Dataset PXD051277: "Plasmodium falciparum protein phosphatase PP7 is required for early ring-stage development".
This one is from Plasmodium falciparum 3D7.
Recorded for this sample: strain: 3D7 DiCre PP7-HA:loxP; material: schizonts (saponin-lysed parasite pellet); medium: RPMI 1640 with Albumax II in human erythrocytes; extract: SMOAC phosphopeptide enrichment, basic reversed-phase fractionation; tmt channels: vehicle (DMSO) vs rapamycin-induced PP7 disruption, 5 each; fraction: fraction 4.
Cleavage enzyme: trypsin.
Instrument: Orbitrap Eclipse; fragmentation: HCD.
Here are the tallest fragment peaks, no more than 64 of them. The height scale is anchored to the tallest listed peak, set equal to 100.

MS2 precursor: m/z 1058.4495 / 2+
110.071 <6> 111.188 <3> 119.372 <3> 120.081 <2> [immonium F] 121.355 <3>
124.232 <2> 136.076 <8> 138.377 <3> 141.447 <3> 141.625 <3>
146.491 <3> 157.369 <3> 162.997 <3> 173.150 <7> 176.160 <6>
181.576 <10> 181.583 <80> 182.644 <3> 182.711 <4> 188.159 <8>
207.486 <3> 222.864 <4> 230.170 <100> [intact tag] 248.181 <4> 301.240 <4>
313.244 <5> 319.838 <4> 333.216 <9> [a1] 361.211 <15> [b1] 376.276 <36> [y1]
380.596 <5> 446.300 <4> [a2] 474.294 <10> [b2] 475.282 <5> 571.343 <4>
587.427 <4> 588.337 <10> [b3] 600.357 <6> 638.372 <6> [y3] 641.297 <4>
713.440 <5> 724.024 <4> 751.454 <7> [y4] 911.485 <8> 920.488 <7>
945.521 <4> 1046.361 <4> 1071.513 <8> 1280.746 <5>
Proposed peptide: [TMT6plex]-MLNS[Phospho]FS[Phospho]T[Phospho]DIFDK[TMT6plex] [highly likely]
Elemental formula: C79[13C]8H139N16[15N]2O34P3S | Calculated mass: 2114.8844 Da | Mass error: +0.0 ppm | Share of listed intensity explained: 44% | Cleavages seen: 6 of 11 | Taxon: Plasmodium falciparum | Precursor neutral mass: 2114.884 Da | Stretches of unproven order: S4-D8, F10-D11